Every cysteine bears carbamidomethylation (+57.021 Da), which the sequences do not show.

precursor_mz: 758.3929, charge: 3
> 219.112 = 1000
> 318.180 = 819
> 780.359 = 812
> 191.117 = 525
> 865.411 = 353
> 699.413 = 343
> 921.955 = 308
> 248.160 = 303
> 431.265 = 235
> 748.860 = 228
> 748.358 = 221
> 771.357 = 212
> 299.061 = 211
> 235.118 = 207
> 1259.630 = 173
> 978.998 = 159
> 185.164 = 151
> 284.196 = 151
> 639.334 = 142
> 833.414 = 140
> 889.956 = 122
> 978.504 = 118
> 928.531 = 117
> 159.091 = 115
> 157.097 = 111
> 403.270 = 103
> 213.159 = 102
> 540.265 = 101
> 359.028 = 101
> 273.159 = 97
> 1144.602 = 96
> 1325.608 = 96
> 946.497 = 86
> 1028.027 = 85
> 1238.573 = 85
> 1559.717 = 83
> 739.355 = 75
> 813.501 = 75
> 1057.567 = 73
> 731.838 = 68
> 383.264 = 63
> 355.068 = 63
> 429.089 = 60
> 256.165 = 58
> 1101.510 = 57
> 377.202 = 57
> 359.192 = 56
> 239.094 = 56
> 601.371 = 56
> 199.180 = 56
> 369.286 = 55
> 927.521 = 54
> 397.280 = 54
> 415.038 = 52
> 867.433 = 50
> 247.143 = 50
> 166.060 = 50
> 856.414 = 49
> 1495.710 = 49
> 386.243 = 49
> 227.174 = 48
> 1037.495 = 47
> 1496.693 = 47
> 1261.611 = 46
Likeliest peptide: AFVILGIPHSHSM[+15.9949]LDVYETK - almost certain, 99%
Chemical formula: C104H161N25O30S
Monoisotopic mass: 2272.1562 Da
Bond coverage: 14 of 19
Ion assignments: 185.164 = internal VI-CO | 191.117 = a2 | 199.180 = internal IL-CO | 213.159 = internal VI | 219.112 = b2 | 227.174 = internal IL | 235.118 = internal PH | 247.143 = internal FV | 248.160 = y2 | 284.196 = internal ILG | 318.180 = b3 | 359.192 = y3-H2O | 377.202 = y3 | 383.264 = internal VILG | 397.280 = internal ILGI | 403.270 = a4 | 431.265 = b4 | 540.265 = y4 | 601.371 = b6 | 639.334 = y5 | 731.838 = y12 2+ | 748.358 = y13-CH4SO 2+ | 748.860 = y13-CH4SO 2+ isotope | 771.357 = y13-H2O 2+ | 780.359 = y13 2+ | 833.414 = y15-CH4SO 2+ | 856.414 = y15-H2O 2+ | 865.411 = y15 2+ | 889.956 = y16-CH4SO 2+ | 921.955 = y16 2+ | 946.497 = y17-CH4SO 2+ | 978.504 = y17 2+ | 978.998 = y17 2+ isotope | 1028.027 = y18 2+ | 1101.510 = y9 | 1238.573 = y10 | 1261.611 = y11-CH4SO | 1325.608 = y11 | 1495.710 = y13-CH4SO | 1496.693 = y13-CH4SO isotope | 1559.717 = y13

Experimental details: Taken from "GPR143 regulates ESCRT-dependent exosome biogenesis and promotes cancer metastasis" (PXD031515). The sample was sourced from Homo sapiens. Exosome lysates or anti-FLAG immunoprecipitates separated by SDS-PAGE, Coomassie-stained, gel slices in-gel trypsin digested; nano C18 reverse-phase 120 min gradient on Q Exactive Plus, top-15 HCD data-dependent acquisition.